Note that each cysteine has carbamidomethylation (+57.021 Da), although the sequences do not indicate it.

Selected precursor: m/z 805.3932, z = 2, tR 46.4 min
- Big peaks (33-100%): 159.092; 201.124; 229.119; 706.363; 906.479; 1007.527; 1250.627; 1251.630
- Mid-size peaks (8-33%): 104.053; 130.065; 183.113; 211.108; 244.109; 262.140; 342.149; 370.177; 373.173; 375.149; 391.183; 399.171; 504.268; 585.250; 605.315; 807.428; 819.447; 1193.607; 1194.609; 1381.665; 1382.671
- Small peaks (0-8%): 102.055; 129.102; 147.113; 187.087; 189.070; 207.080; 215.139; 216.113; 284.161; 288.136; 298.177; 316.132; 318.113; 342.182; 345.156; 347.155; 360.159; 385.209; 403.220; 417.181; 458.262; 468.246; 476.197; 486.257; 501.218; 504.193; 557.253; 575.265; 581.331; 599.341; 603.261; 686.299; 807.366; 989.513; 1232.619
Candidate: EVMGWTSLTTLEDK
How sure: 50%
Could also be: EVMGWTSLTTIEDK - 50%
These differ only by I and L, which have the same mass.
Annotated peaks, assuming the first: y1 +K 147.113 | y2 +D 262.140 | y3 +E 391.183 | y4 +L 504.268 | y5 +T 605.315 | y6 +T 706.363 | y7 +L 819.447 | y8 +S 906.479 | y9 +T 1007.527 | y10 +W 1193.607 | y11 +G 1250.627 | y12 +M 1381.665 | b2 +EV 229.119 | b3 +M 360.159 | b4 +G 417.181 | b5 +W 603.261 | y1-H2O 129.102 | y3-H2O 373.173 | y4-H2O 486.257 | y9-H2O 989.513 | y11-H2O 1232.619 | b2-H2O 211.108 | b3-H2O 342.149 | b4-H2O 399.171 | b5-H2O 585.250 | b6-H2O 686.299 | a1 102.055 | a2 201.124 | a5 575.265 | internal MG 189.070 | internal LT 215.139 | internal GW-CO 216.113 | internal GW 244.109 | internal WT 288.136 | internal GWT 345.156 | internal MGW 375.149 | internal TSLT 403.220 | internal MGWT 476.197 | imm. M 104.053 | imm. W 159.092 | y10 13C 1194.609 | y11 13C 1251.630 | y12 13C 1382.671

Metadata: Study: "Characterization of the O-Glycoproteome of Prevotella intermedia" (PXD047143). This one is from Prevotella intermedia ATCC 25611 = DSM 20706. Experimental condition: strain: ATCC 25611. The sample was digested using trypsin. Mass spectrometer used: Orbitrap Fusion Lumos.